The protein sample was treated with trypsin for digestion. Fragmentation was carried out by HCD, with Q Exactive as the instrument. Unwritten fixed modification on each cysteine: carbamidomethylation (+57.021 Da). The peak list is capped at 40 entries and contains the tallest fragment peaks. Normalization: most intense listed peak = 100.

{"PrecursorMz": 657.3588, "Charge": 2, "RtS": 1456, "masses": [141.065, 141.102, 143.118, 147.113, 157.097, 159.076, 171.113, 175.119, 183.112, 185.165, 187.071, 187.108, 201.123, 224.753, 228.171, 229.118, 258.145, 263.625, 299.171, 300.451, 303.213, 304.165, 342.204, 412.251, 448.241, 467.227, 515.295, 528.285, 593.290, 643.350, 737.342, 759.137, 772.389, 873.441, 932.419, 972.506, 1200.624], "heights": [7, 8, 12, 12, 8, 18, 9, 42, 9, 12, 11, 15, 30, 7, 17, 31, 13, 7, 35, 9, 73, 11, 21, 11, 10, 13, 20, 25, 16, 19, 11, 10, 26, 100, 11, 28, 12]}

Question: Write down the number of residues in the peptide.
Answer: 11 residues in total.

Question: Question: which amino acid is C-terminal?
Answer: Arginine (R)

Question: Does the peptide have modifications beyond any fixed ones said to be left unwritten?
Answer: No, there is none to report.

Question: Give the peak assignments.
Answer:
y7	873.441
y2	303.213
y1	175.119
b2	229.118
a2	201.123
y8	972.506
y6	772.389
b3	342.204
y4	515.295
y5	643.350
y10	1200.624

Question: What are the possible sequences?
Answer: LDLVTEQPDKR
Estimated probability: 99%

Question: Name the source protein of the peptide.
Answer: GTP-binding protein ypt5 (MMYC01_200347, A0A175WHG8), residues 134 to 144.

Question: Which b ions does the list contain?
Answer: b2 and b3.

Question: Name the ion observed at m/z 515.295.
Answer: The signal at m/z 515.295 is annotated y4: the last 4 residues (PDKR), charge 1+.